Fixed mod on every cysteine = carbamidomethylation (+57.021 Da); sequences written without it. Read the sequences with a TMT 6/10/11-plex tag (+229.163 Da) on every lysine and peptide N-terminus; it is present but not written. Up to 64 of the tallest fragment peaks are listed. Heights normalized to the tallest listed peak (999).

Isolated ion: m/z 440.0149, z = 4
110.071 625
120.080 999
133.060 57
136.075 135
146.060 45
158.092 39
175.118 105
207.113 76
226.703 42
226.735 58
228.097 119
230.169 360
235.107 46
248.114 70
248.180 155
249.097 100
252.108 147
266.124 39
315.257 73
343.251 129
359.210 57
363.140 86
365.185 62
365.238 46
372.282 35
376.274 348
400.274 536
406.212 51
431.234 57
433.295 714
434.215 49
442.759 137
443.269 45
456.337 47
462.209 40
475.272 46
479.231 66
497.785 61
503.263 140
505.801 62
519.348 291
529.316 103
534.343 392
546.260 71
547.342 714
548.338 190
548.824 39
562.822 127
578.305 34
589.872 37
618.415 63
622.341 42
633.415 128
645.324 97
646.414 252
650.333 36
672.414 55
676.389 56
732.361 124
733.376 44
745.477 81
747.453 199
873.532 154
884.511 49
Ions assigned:
y1 +K 376.274
y2 +G 433.295
y3 +T 534.343
y4 +V 633.415
y5 +N 747.453
y6 +H 884.511
y6^2 442.759
b1 +L 343.251
b2 +G 400.274
b3 +F 547.342
b4 +V 646.414
b5 +V 745.477
b6 +Q 873.532
b7^2 +H 505.801
b8^2 +N 562.822
y7-H2O^2 497.785
a1 315.257
a2 372.282
a3 519.348
a4 618.415
int(HN) 252.108
int(QH) 266.124
int(VQH) 365.185
int(VQHN) 479.231
Imm-H 110.071
Imm-F 120.080
cleaved tag 230.169
b3 M+1 548.338
Leading candidate: LGFVVQHNVTGK - 99%
Mods: only the fixed ones | Matched intensity: 74% | Observed mass: 1756.030 Da | Cleavage: one end was not made by the enzyme

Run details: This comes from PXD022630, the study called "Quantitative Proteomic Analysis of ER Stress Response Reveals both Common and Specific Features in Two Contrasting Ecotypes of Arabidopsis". Species: Arabidopsis thaliana. Experimental condition: material: whole seedlings. The peptides come from proteins digested with trypsin. Instrument and fragmentation method: Q Exactive, HCD.